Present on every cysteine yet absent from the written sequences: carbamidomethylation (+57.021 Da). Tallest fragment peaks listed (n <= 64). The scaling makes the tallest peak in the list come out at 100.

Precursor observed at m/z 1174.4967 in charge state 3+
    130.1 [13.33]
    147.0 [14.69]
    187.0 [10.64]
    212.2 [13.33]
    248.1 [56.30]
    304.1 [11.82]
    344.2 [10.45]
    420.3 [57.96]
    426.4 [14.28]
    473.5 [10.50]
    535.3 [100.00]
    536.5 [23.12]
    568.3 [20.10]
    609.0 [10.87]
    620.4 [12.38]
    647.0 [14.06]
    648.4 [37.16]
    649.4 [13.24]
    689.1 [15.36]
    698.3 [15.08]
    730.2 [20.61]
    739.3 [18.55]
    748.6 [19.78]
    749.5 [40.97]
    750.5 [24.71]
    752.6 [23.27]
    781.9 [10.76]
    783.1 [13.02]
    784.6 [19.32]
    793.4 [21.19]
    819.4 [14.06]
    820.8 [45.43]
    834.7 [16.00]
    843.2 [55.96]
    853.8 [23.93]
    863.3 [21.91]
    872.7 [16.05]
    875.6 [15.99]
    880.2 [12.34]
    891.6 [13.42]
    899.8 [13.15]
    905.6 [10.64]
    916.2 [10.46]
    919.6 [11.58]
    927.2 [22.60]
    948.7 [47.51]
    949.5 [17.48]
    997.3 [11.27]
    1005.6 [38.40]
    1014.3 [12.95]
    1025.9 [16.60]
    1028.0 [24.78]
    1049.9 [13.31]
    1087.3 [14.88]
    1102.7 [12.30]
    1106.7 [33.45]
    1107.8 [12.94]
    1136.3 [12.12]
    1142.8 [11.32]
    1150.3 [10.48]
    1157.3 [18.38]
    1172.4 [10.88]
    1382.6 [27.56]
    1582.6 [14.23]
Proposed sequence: ACTDSGCTLSCDAGEVLASATCQTGGAATLDGDTK (strong)
Modified residues: only the fixed ones
Calculated mass: 3520.4698 Da
Precursor error: -0.4 ppm
Bond coverage: 12 of 34
Protein: Collagen triple helix repeat protein (Mchl_0838, B7L0N3)
Location: 246-280
Protein's organism: Methylorubrum extorquens
Measured neutral mass: 3520.468 Da
Fragment matches:
248.1: y2
420.3: y4
535.3: y5 or b5
648.4: y6
649.4: y6 iso1
748.6: y15^2
749.5: y7
750.5: y7 iso1
793.4: b15^2
843.2: b16^2
863.3: y18^2
891.6: y9
899.8: b17^2
919.6: y19^2
948.7: y10
949.5: y10 iso1
1005.6: y11
1014.3: b20^2
1106.7: y12
1107.8: y12 iso1

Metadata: Sample: Methylorubrum extorquens PA1. Sample conditions: strain: PA1; material: bacterial cells. Protein digestion was performed with trypsin. Run on Orbitrap Fusion, fragmented with HCD. Fragment m/z values are accurate only to about 0.5.